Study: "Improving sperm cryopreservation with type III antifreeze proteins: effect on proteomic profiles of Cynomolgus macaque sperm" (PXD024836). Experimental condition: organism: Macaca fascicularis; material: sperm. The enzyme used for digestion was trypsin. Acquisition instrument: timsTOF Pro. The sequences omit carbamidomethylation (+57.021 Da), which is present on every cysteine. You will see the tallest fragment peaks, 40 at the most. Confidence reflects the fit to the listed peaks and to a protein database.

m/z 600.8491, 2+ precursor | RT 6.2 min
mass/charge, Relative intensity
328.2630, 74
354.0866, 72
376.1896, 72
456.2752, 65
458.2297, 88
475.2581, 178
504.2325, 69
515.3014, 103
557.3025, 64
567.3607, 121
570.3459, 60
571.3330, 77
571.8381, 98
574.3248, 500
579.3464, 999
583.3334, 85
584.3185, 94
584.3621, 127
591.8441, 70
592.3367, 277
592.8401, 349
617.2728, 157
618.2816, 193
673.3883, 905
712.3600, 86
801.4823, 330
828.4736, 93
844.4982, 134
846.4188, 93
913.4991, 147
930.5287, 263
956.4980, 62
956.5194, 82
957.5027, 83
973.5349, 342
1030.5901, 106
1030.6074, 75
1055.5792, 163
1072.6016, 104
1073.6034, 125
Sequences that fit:
1. KVEK[Carbamyl]VVVSNR (confidence 0.45)
2. K[Carbamyl]VEKVVVSNR (confidence 0.35)
3. [Carbamyl]-KVEKVVVSNR (confidence 0.05)
Fragment annotation (best match):
673.3883 y6
574.3248 y5
592.8401 precursor-NH3++ 13C
973.5349 y8
592.3367 precursor-NH3++
475.2581 y4
1055.5792 y9-NH3
844.4982 y7
1073.6034 y9 13C
1072.6016 y9
458.2297 y4-NH3
376.1896 y3
591.8441 precursor-H2O++
557.3025 y5-NH3
956.4980 y8-NH3